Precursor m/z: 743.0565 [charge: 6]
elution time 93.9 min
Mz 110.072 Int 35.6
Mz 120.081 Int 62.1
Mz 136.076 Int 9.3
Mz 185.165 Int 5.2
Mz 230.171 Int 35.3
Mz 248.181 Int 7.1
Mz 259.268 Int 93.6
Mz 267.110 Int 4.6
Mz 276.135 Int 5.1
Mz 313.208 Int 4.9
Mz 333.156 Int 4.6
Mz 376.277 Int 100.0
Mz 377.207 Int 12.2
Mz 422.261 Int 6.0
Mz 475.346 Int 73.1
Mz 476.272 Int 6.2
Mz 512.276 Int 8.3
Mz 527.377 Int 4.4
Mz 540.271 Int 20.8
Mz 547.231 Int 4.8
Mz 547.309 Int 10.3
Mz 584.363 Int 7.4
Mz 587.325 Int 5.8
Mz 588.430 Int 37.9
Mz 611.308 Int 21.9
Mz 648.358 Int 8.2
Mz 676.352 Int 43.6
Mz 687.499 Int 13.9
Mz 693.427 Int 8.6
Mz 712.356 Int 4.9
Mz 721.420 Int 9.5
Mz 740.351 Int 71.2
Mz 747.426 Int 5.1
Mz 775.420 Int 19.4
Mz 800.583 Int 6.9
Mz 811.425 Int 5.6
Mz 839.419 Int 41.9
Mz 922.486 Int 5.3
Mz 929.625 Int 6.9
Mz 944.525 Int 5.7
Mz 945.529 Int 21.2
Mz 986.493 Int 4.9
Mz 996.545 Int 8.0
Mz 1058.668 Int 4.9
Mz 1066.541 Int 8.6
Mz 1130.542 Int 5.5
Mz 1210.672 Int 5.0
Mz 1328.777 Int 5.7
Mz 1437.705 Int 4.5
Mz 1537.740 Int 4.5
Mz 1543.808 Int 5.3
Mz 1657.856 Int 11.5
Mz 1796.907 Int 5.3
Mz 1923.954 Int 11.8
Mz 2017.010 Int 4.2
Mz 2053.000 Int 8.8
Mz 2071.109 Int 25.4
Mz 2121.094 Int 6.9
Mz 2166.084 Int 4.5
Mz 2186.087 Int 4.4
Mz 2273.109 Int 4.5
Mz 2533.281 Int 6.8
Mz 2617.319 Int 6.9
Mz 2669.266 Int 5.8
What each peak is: 376.277 -> y1, 475.346 -> y2, 588.430 -> y3, 687.499 -> y4, 800.583 -> y5, 929.625 -> y6, 1058.668 -> y7, 377.207 -> b1, 540.271 -> b2, 611.308 -> b3, 740.351 -> b4, 839.419 -> b5, 986.493 -> b6, 1130.542 -> b8, 476.272 -> b2-CH4SO, 547.309 -> b3-CH4SO, 676.352 -> b4-CH4SO, 775.420 -> b5-CH4SO, 922.486 -> b6-CH4SO, 1066.541 -> b8-CH4SO, 1537.740 -> b12-CH4SO, 2121.094 -> b15-CH4SO, 2533.281 -> b18-CH4SO, 512.276 -> a2, 712.356 -> a4, 811.425 -> a5, 267.110 -> int(EH), 276.135 -> int(FQ), 584.363 -> int(PK(+229.16)E), 721.420 -> int(PK(+229.16)EH), 996.545 -> int(PK(+229.16)EHFQ), 110.072 -> imm(H), 120.081 -> imm(F), 136.076 -> imm(Y), 230.171 -> cleaved tag
Sequence: (+229.16)-M(+15.99)YAEVFSGLNEDPK(+229.16)EHFQTIFGENHEELVLVK(+229.16)
Certainty: 90%
Modified residues: a TMT 6/10/11-plex tag on the N-terminus, oxidation on M1, a TMT 6/10/11-plex tag on K14 and a TMT 6/10/11-plex tag on K32
Chemical formula: C194[13C]12H313N44[15N]3O60S
Calculated monoisotopic mass: 4452.2920 Da
Error: +0.7 ppm
Intensity explained: 71%
Bond coverage: 14 of 31
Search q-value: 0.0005
Protein match: GTP cyclohydrolase 1 (folE, P19465)
Protein positions: 39-70
Order taken from the database: S7-G8, L9-H25

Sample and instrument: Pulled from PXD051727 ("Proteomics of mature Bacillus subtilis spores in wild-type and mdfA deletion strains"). The biological material was derived from Bacillus subtilis PY79. Recorded for this sample: strain: PY79; material: mature spores; extract: high pH reversed-phase peptide fraction; fraction: 5. Enzymatic digestion was performed using trypsin. The mass spectrometer used for acquisition was Orbitrap Fusion.